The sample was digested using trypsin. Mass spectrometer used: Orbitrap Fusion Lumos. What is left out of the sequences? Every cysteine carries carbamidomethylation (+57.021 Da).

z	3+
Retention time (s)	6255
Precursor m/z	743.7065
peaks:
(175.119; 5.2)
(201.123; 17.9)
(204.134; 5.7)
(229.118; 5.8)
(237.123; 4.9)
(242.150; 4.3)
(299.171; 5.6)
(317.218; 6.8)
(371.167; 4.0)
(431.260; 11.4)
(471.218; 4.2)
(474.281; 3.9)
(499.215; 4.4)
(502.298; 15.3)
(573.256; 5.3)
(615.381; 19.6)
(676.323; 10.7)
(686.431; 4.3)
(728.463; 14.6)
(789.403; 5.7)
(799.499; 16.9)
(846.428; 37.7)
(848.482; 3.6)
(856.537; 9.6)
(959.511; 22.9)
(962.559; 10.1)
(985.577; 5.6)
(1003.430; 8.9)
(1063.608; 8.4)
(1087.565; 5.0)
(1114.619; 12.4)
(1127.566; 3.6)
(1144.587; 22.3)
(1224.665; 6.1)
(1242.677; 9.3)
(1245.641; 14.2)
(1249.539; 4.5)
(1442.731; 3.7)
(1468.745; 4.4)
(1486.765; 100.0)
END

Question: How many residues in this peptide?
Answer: Residue count: 21.

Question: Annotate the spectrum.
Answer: 204.134 y2; 317.218 y3; 431.260 y4; 502.298 y5; 615.381 y6; 728.463 y7; 799.499 y8; 962.559 y9; 1063.608 y10; 229.118 b2; 471.218 b5; 1003.430 b10; 1249.539 b12-H2O; 201.123 a2; 299.171 internal-IAN; 499.215 internal-YTYA

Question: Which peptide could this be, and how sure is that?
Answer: DLGGQSTTNEYTYAIIANLGK (near certain)
Probably mixed in: IMQEEGLLVLWR, charge 2, m/z 743.91; its peaks: 175.119 y1; 474.281 y3; 686.431 y5; 856.537 y7; 985.577 y8; 1114.619 y9; 1242.677 y10